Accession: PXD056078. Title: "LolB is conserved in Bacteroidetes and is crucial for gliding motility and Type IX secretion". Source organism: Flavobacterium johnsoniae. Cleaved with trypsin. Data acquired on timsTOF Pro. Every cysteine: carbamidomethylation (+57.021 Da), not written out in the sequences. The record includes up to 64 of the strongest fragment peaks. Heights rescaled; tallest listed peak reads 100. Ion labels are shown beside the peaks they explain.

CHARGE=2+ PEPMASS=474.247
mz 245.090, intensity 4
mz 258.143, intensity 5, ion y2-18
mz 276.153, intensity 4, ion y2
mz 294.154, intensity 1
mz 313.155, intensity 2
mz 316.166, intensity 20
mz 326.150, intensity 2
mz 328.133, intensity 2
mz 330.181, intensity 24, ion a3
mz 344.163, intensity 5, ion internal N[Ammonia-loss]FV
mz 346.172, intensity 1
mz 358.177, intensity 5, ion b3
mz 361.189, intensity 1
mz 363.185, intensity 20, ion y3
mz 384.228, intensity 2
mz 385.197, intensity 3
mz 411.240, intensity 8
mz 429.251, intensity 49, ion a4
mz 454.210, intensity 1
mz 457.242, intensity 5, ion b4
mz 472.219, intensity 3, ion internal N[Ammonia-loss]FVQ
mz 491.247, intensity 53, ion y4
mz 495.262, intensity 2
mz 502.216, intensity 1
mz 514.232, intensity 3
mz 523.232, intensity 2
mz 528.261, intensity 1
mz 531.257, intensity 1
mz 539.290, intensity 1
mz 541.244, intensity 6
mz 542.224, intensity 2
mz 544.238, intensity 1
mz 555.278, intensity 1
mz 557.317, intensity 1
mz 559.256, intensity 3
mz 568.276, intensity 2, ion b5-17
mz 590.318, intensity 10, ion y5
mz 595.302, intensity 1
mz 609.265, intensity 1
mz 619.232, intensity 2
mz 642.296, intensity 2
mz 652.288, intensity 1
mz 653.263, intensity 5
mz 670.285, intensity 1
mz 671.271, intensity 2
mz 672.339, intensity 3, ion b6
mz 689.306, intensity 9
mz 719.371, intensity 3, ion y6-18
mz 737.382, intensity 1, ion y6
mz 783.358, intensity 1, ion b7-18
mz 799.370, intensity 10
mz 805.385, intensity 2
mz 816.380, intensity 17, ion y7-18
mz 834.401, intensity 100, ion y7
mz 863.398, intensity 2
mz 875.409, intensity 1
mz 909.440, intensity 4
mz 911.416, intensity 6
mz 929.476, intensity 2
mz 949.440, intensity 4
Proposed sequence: IN[Ammonia-loss]FVQSEK
Estimated confidence: 75%
Alternative assignments: another sequence or form (25%)
Precursor neutral mass: 946.479 Da